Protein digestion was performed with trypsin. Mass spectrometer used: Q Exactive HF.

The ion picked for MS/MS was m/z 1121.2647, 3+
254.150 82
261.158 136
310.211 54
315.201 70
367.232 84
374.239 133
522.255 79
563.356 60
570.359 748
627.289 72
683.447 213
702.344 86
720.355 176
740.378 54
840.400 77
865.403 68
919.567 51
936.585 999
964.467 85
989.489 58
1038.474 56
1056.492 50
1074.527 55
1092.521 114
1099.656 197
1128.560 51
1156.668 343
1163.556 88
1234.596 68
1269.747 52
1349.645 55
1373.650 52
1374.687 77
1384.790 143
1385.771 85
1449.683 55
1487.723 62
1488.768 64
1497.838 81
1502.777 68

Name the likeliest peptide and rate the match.
IFSSSPTPFGAAANTQTSVIDLGYPGVLPVLNK
Confidence: 99%

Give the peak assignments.
y3 (374.24), y5 (570.36), y6 (683.45), y9 (936.59), y10 (1099.66), y11 (1156.67), y12 (1269.75), y13 (1384.79), y14 (1497.84), b2 (261.16), b5 (522.26), b7 (720.36), b9 (964.47), b11 (1092.52), b12 (1163.56), b13 (1234.60), b15 (1449.68), y9-NH3 (919.57), b7-H2O (702.34), b11-H2O (1074.53), PGV internal (254.15), VLP internal (310.21), PGVL internal (367.23), PGVLPV internal (563.36)

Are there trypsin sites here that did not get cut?
Count: 0.

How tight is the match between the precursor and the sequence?
Calculated m/z 1121.2608 implies an error of +3.5 ppm.